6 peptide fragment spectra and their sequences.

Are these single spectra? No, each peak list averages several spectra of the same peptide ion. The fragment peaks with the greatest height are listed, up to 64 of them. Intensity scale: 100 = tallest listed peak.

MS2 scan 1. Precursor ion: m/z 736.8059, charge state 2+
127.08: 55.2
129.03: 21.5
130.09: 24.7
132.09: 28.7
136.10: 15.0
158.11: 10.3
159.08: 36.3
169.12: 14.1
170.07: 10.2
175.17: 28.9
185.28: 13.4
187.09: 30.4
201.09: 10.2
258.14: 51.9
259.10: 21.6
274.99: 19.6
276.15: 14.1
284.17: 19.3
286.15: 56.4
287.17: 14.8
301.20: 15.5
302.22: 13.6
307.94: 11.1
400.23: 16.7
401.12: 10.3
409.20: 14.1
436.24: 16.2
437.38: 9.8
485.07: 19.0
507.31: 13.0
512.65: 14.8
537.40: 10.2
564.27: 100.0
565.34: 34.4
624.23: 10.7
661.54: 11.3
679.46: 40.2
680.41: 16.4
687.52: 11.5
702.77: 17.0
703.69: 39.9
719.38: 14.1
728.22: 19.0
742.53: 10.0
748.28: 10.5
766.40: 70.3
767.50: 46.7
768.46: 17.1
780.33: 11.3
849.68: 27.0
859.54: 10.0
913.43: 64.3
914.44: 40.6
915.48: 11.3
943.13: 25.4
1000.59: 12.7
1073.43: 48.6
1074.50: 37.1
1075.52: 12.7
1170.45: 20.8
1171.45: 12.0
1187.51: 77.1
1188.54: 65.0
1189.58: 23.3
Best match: VWNC[Carbamidomethyl]FSDGAC[Carbamidomethyl]TR
Certainty: confident
Alternatives: none
Modifications: carbamidomethylation on C4 and carbamidomethylation on C10
Formula: C61H89N19O20S2
Calculated monoisotopic mass: 1471.5973 Da
Order not shown by the fragments: C10-T11
Explained peaks: 158.11 is y1-NH3, 159.08 is imm W, 175.17 is y1, 258.14 is a2, 286.15 is b2, 400.23 is b3, 436.24 is y3, 507.31 is y4, 537.40 is y9++, 564.27 is y5, 565.34 is y5 M+1, 679.46 is y6, 680.41 is y6 M+1, 687.52 is y11++, 766.40 is y7, 913.43 is y8, 914.44 is y8 M+1, 1073.43 is y9, 1074.50 is y9 M+1, 1170.45 is y10-NH3, 1171.45 is y10-NH3 M+1, 1187.51 is y10, 1188.54 is y10 M+1

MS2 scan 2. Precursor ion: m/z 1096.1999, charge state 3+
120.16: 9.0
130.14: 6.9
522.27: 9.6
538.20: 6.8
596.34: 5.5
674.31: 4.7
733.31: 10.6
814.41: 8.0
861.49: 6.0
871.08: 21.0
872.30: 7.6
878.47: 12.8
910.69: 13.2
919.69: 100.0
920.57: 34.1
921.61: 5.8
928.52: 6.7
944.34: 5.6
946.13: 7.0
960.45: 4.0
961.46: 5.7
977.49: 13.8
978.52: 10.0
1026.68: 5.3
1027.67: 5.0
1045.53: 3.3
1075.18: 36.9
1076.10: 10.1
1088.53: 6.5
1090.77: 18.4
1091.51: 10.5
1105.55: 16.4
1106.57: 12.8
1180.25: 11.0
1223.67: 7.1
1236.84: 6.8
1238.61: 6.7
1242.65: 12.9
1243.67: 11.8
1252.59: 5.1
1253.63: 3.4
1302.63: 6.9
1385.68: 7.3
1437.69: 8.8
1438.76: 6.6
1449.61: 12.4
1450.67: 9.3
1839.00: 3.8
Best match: WASNAFHNM[Oxidation]QVFPPGSGTVHQVNLEYLAR
Certainty: fairly confident
Alternatives: none
Modifications: oxidation on M9
Formula: C148H216N42O42S
Calculated monoisotopic mass: 3285.5778 Da
Order not shown by the fragments: W1-H7, Q10-V11, P13-V19, N23-E25, Y26-R29
Explained peaks: 120.16 is imm F, 522.27 is y4, 538.20 is b9++, 814.41 is b7, 861.49 is y7-NH3, 871.08 is y16++ or y23+++, 878.47 is y7, 910.69 is y17-H2O++, 919.69 is y17++, 928.52 is b8, 960.45 is y8-NH3, 977.49 is y8, 978.52 is y8 M+1, 1088.53 is y9-NH3, 1091.51 is b20++, 1105.55 is y9, 1180.25 is y21++, 1242.65 is y10, 1243.67 is y10 M+1, 1302.63 is b11, 1449.61 is b12, 1450.67 is b12 M+1

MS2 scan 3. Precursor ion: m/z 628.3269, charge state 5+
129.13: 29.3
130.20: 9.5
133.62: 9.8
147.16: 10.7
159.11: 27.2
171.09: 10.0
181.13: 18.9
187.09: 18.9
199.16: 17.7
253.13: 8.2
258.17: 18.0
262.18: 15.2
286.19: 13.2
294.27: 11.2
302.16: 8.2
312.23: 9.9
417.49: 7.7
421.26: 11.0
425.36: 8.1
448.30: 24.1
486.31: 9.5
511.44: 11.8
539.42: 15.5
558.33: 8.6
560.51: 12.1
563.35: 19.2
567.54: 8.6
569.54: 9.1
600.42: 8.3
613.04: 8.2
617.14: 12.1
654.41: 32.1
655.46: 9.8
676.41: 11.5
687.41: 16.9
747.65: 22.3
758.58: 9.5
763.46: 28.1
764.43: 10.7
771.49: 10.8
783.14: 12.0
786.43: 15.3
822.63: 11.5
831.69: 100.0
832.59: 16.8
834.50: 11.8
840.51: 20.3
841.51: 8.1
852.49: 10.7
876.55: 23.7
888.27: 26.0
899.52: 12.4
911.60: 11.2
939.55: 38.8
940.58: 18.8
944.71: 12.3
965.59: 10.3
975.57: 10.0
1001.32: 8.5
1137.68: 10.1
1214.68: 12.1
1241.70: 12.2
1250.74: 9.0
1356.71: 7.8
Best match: VWDVRDPAPTLILPAHDHEVLSLDWDK
Certainty: confident
Alternatives: none
Modifications: none
Formula: C144H217N37O42
Calculated monoisotopic mass: 3136.5982 Da
Order not shown by the fragments: V1-W2, D3-D6, P7-A8, P9-T10, H18-E19
Explained peaks: 129.13 is y1-H2O, 147.16 is y1, 159.11 is imm W, 258.17 is a2, 262.18 is y2, 286.19 is b2, 448.30 is y3, 563.35 is y4, 569.54 is b10++, 676.41 is y5, 747.65 is y12++, 763.46 is y6, 764.43 is y6 M+1, 771.49 is b6, 783.14 is y13++, 831.69 is y14++, 840.51 is a7, 876.55 is y7, 888.27 is y15++, 939.55 is b8, 940.58 is b8 M+1, 944.71 is y16++, 975.57 is y8, 1001.32 is y17++, 1137.68 is b10, 1241.70 is y10, 1250.74 is b11, 1356.71 is y11

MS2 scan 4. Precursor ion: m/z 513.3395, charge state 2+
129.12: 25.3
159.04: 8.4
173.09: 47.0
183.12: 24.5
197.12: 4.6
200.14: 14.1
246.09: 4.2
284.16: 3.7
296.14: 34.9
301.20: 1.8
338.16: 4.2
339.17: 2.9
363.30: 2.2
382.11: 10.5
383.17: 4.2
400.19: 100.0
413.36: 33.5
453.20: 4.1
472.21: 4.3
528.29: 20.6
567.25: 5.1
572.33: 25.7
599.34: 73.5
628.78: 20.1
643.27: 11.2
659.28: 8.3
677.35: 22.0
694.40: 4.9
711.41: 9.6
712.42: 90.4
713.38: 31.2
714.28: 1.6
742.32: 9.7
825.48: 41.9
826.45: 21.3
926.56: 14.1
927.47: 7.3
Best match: VTIIAKPGVK
Certainty: confident
Alternatives: none
Modifications: none
Formula: C48H88N12O12
Calculated monoisotopic mass: 1024.6645 Da
Order not shown by the fragments: P7-G8, V9-K10
Explained peaks: 129.12 is y1-H2O, 173.09 is a2, 183.12 is b2-H2O, 246.09 is y2, 296.14 is b3-H2O, 382.11 is y4-H2O, 400.19 is y4, 413.36 is y8++, 528.29 is y5, 599.34 is y6, 694.40 is y7-H2O, 712.42 is y7, 713.38 is y7 M+1, 825.48 is y8, 826.45 is y8 M+1, 926.56 is y9, 927.47 is y9 M+1

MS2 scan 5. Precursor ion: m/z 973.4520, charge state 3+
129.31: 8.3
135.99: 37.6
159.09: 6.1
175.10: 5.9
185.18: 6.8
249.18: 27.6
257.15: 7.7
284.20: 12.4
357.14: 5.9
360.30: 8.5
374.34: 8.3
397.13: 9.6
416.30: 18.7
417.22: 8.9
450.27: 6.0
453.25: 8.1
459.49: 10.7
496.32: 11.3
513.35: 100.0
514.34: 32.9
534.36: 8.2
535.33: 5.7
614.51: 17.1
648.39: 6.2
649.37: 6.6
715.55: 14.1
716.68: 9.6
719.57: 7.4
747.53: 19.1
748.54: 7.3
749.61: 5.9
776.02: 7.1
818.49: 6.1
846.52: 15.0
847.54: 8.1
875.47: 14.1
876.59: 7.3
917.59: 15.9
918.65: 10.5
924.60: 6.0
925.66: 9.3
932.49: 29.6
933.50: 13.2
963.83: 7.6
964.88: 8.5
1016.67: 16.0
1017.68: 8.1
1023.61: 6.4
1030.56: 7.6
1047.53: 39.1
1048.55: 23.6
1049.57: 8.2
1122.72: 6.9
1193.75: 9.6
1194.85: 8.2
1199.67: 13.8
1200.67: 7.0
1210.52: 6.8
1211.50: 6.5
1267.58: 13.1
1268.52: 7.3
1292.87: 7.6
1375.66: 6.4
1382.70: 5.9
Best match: YIPWIHNVVAVDEDGYN[Deamidated]GC[Carbamidomethyl]TTPPGSR
Certainty: confident
Alternatives: none
Modifications: deamidation on N17 and carbamidomethylation on C19
Formula: C129H188N34O42S
Calculated monoisotopic mass: 2917.3341 Da
Order not shown by the fragments: Y1-P3, W4-N7, D12-E13, P23-S25
Explained peaks: 135.99 is imm Y, 159.09 is imm W, 175.10 is y1, 249.18 is a2, 257.15 is y5++, 374.34 is b3, 416.30 is y4, 496.32 is y5-NH3, 513.35 is y5, 514.34 is y5 M+1, 614.51 is y6, 715.55 is y7, 747.53 is y14-H2O++, 875.47 is y8, 876.59 is y8 M+1, 924.60 is b7, 932.49 is y9, 933.50 is y9 M+1, 1023.61 is b8, 1030.56 is y10-NH3, 1047.53 is y10, 1048.55 is y10 M+1, 1122.72 is b9, 1193.75 is b10, 1194.85 is b10 M+1, 1210.52 is y11, 1211.50 is y11 M+1, 1267.58 is y12, 1268.52 is y12 M+1, 1292.87 is b11, 1382.70 is y13

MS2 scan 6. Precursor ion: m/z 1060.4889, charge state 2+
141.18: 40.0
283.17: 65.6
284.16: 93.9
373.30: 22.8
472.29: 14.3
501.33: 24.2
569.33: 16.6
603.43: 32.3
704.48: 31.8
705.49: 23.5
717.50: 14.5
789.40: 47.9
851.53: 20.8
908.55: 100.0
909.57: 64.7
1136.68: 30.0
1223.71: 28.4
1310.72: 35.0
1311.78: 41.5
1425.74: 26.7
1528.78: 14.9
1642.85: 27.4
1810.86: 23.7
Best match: YFPADTDSSDIGFTDDLLK
Certainty: confident
Alternatives: none
Modifications: none
Formula: C95H138N20O35
Calculated monoisotopic mass: 2118.9633 Da
Order not shown by the fragments: Y1-T6, D10-I11, L17-K19
Explained peaks: 283.17 is a2, 373.30 is y3, 603.43 is y5, 704.48 is y6, 851.53 is y7, 908.55 is y8, 909.57 is y8 M+1, 1136.68 is y10, 1223.71 is y11, 1310.72 is y12, 1425.74 is y13

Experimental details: Sample source (organism): Zea mays. Fragmentation = HCD. Expect fragment mass errors of up to 0.5 m/z.